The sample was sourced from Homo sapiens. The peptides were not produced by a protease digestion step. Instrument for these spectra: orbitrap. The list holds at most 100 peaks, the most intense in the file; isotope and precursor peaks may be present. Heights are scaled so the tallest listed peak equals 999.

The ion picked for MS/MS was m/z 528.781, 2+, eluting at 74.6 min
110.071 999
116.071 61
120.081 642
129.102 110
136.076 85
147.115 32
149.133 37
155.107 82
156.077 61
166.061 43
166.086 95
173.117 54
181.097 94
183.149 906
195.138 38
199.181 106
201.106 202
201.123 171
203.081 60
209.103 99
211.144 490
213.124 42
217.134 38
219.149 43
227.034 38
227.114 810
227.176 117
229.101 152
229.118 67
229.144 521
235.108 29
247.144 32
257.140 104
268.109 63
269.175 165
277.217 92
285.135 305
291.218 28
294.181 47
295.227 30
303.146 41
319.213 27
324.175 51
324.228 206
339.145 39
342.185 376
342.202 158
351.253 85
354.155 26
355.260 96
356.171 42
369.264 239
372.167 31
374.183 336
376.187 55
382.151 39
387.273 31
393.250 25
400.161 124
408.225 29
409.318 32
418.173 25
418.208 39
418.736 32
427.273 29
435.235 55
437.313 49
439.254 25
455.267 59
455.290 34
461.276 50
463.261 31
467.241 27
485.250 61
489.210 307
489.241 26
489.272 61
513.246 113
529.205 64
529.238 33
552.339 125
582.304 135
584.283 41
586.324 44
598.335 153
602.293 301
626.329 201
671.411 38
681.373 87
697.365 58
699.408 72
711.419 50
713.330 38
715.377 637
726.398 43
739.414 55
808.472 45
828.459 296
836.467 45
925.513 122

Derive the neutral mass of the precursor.
1055.547 Da, where the mass equals 2 times (m/z − 1.00728).

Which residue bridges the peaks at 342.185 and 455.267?
The gap is 113.082, which matches leucine or isoleucine (L/I), residue mass 113.084.

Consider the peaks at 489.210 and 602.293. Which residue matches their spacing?
Peak-to-peak difference 113.083; matches leucine or isoleucine (L/I), residue mass 113.084.

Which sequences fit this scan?
MPILIDFHA
Certainty: firm
Lower-ranked matches: none

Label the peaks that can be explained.
110.071 -> immonium H, 120.081 -> immonium F, 183.149 -> internal-PI-CO, 199.181 -> internal-IL-CO, 201.106 -> a2, 201.123 -> internal-ID-CO, 209.103 -> y2-H2O, 211.144 -> internal-PI, 227.114 -> y2, 227.176 -> internal-IL, 229.101 -> b2, 229.118 -> internal-ID, 257.140 -> internal-FH-CO, 285.135 -> internal-FH, 324.175 -> b3-H2O, 324.228 -> internal-PIL, 342.185 -> b3, 342.202 -> internal-LID, 356.171 -> y3-H2O, 374.183 -> y3, 376.187 -> internal-IDF, 400.161 -> internal-DFH, 427.273 -> a4, 437.313 -> internal-PILI, 455.267 -> b4, 455.290 -> internal-ILID, 463.261 -> y8++, 489.210 -> y4, 489.272 -> internal-LIDF, 513.246 -> internal-IDFH, 552.339 -> internal-PILID, 584.283 -> y5-H2O, 602.293 -> y5, 697.365 -> y6-H2O, 699.408 -> internal-PILIDF, 715.377 -> y6, 828.459 -> y7, 925.513 -> y8

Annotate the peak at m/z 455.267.
The ion b4 accounts for m/z 455.267: the first 4 residues (MPIL), charge 1+.

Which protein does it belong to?
Lon protease homolog 2, peroxisomal (LONP2, Q86WA8), residues 625 to 633.

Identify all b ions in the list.
b2, b3 and b4.

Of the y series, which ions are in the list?
y2, y3, y4, y5, y6, y7 and y8.